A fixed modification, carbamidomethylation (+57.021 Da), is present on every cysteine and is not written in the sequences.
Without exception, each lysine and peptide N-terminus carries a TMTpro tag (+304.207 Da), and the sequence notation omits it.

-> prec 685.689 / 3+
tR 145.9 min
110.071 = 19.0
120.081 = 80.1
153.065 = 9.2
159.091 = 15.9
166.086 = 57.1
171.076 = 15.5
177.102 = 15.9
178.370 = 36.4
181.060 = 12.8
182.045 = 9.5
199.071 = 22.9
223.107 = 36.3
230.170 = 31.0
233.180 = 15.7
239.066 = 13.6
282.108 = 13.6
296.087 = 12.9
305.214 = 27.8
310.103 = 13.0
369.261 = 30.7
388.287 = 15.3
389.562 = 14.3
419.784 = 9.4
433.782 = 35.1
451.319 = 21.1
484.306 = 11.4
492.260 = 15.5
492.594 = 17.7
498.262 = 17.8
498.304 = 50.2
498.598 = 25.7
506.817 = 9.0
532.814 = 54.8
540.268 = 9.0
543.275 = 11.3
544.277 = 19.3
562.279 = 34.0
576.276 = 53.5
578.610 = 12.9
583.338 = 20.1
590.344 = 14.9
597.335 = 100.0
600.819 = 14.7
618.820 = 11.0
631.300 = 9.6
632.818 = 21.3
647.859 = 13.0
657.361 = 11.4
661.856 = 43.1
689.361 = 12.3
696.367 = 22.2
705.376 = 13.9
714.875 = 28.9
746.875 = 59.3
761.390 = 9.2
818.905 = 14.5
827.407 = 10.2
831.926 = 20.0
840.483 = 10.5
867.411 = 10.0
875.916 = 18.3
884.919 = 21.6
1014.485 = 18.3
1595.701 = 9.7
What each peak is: 166.086 (y1), 223.107 (y2), 590.344 (b3), 1014.485 (b6), 576.276 (b7++), 632.818 (b8++), 689.361 (b9++), 746.875 (b10++), 831.926 (b12++), 110.071 (H immonium), 120.081 (F immonium), 305.214 (cleaved tag)
Call: VADYM[Oxidation]NHLIDIGVAGF (prob. 99%)
Formula: C87[13C]7H144N20[15N]2O27S
Intensity explained: 29%
Neutral mass: 2054.045 Da
Peptide ends: one end was not made by the enzyme
Stretches of unproven order: V1-D3, Y4-N6, I11-G12, V13-A14

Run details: The sample was taken from Mus musculus. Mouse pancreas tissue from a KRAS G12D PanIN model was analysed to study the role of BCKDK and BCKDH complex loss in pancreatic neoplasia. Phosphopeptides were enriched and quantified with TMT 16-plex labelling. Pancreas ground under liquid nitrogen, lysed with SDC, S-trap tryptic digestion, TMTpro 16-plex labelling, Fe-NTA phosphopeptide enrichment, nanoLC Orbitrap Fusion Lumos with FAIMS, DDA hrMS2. Peptides were generated by digestion with trypsin. Spectra were acquired by HCD fragmentation; the instrument was Orbitrap Fusion Lumos.